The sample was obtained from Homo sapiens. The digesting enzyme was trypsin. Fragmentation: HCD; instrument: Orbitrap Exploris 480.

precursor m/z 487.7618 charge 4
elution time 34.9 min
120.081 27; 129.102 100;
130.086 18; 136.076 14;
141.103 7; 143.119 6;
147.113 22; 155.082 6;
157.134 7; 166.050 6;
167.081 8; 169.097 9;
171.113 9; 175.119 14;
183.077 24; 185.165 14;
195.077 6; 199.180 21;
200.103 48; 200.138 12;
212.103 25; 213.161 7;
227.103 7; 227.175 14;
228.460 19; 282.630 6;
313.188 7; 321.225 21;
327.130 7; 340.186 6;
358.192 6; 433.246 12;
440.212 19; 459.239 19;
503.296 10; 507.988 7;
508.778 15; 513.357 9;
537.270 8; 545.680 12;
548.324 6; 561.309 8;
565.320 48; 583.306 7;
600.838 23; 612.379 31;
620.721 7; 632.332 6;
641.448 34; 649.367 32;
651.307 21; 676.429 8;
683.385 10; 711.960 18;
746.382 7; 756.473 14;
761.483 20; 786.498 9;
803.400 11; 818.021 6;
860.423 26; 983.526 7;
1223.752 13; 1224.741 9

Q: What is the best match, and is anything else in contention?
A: NPDIPNPALAQREEQKK, 0.99

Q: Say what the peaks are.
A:
129.102 y1-H2O
130.086 y1-NH3
147.113 y1
195.077 b2-NH3
212.103 b2
313.188 int. LAQ
327.130 b3
433.246 y11+++
440.212 b4
508.778 y8++
537.270 b5
565.320 y9++
600.838 y10++
649.367 y11++
651.307 b6

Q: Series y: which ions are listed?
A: y1, y8, y9, y10 and y11.